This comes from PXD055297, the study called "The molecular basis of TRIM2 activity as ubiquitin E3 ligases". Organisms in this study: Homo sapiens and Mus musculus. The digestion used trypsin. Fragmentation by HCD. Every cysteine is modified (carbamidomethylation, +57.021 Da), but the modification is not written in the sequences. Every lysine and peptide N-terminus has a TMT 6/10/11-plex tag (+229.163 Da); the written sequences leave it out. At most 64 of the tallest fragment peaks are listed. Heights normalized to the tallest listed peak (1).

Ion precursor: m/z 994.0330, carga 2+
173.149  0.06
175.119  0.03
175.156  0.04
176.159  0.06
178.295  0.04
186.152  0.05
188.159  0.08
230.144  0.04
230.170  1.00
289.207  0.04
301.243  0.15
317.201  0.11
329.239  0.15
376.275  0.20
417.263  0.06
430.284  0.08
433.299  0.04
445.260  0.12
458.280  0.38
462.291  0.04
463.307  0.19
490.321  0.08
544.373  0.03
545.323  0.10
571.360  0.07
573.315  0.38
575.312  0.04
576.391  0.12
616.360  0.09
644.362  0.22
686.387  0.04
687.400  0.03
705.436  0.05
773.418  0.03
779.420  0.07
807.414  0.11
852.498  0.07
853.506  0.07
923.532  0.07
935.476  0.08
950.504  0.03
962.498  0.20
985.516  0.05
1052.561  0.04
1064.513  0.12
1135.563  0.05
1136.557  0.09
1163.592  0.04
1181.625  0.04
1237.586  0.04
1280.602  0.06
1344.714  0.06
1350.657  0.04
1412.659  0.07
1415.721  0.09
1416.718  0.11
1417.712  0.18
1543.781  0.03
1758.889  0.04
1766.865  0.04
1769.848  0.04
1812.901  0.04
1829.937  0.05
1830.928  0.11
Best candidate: SQQAYQEAFEISK
Probability: 99%
Theoretical neutral mass: 1986.0464 Da | Precursor mass error: +2.5 ppm | Explained intensity: 54% | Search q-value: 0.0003 | Specificity: one end was not made by the enzyme | Stretches of unproven order: none
Annotation:
230.170	tag ion
289.207	a1+
317.201	b1+
376.275	y1+
417.263	a2+
445.260	b2+
463.307	y2+
545.323	a3+
573.315	b3+
576.391	y3+
616.360	a4+
644.362	b4+
705.436	y4+
779.420	a5+
807.414	b5+
852.498	y5+
853.506	y5+ 13C
923.532	y6+
935.476	b6+
985.516	prec-NH3++
1064.513	b7+
1135.563	b8+
1163.592	y8-NH3+